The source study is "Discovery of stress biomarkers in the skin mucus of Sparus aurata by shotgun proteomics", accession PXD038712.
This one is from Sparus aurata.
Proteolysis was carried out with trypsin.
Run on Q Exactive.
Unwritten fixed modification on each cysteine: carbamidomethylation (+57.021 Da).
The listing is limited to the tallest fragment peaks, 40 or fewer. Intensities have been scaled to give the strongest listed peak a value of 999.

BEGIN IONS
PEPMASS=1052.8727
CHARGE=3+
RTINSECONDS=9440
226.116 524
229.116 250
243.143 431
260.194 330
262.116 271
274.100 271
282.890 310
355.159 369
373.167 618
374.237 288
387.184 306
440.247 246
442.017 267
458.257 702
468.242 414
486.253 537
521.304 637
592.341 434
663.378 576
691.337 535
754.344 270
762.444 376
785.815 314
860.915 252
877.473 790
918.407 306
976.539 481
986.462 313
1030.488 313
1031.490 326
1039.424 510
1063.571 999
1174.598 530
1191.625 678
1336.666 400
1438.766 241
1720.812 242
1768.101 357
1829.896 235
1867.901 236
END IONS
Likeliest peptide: VGTDILEEEITKFEDFVQSVDVAAFNKI
Estimated probability: 90%
Modified residues: none | Error: +1.5 ppm | Cleavages seen: 13 of 27 | From protein: Eukaryotic translation elongation factor 1 delta a (guanine nucleotide exchange protein) (eef1da, A0A671VHR0) | Location: 453-480 | Organism: Sparus aurata
Assignments: 260.194: y2, 374.237: y3, 521.304: y4, 592.341: y5, 663.378: y6, 762.444: y7, 877.473: y8, 976.539: y9, 1063.571: y10, 1191.625: y11, 373.167: b4, 486.253: b5, 986.462: b9, 1174.598: y11-17, 355.159: b4-18, 468.242: b5-18, 458.257: a5, 229.116: internal-DI, 243.143: internal-NK, 262.116: internal-FN, 274.100: internal-GTD, 387.184: internal-GTDI